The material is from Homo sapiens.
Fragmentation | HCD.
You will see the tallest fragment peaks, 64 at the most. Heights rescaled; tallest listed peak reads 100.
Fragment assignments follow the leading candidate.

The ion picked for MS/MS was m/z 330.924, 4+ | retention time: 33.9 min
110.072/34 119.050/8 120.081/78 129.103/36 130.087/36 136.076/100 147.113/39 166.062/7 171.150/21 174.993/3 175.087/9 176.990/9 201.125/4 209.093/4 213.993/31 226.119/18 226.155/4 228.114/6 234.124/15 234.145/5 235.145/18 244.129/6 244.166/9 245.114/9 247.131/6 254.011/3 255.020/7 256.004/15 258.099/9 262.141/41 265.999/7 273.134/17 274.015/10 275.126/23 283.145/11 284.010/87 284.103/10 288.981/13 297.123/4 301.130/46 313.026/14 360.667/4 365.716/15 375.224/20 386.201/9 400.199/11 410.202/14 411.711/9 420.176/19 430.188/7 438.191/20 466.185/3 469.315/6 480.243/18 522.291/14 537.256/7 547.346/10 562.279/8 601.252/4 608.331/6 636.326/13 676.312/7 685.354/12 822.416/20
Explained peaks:
y1 +K 147.113
y2 +D 262.141
y3 +L 375.224
y4 +F 522.291
y5 +Y 685.354
y6 +H 822.416
y6^2 411.711
y7^2 +H 480.243
b5 636.326
b6^2 +Y 400.199
y1-H2O 129.103
y1-NH3 130.087
y2-H2O 244.129
y2-NH3 245.114
a2 171.150
a5 608.331
int. HH-CO 247.131
int. YH-CO 273.134
int. HH 275.126
int. YH 301.130
int. YHH 438.191
int. VYHH 537.256
int. YHHY 601.252
imm H 110.072
imm F 120.081
imm Y 136.076
Likeliest peptide: VVYHHYFLDK
How sure: near certain
Also possible: -
Modified residues: none
Theoretical neutral mass: 1319.6663 Da
Explained intensity: 59%
Cleavages seen: 7 of 9
Species: Homo sapiens